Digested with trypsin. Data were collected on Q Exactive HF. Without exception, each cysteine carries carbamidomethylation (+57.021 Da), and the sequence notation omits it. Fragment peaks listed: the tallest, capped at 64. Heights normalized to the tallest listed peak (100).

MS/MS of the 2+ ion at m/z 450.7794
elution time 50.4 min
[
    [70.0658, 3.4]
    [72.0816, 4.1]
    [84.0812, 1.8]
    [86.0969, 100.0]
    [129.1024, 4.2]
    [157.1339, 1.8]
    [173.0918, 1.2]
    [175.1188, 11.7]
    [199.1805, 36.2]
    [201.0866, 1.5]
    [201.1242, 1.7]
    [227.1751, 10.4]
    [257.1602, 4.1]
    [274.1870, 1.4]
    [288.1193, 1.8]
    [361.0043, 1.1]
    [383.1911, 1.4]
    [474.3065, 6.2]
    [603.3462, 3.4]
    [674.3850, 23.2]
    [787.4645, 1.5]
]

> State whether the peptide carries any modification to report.
None to report.

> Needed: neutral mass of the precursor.
With 1.00728 as the proton mass, (m/z − 1.00728) × 2 = 899.544 Da.

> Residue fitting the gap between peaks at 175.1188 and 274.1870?
The step is 99.0682; valine (V) has residue mass 99.0684 and matches it.

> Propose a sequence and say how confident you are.
LLAESIVR
Conf.: near certain
Other contenders: n/a

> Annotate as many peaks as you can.
175.1188  y1
274.1870  y2
474.3065  y4
603.3462  y5
674.3850  y6
787.4645  y7
227.1751  b2
257.1602  y2-NH3
199.1805  a2
173.0918  internal AE-CO
201.0866  internal AE
201.1242  internal SI
288.1193  internal AES
72.0816  immonium V
86.0969  immonium L/I

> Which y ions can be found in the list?
y1, y2, y4, y5, y6 and y7.

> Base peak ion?
m/z 86.0969 corresponds to immonium L/I, i.e. the immonium ion of leucine or isoleucine.

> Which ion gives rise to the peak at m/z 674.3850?
It is y6 at m/z 674.3850: the last 6 residues (AESIVR), charge 1+.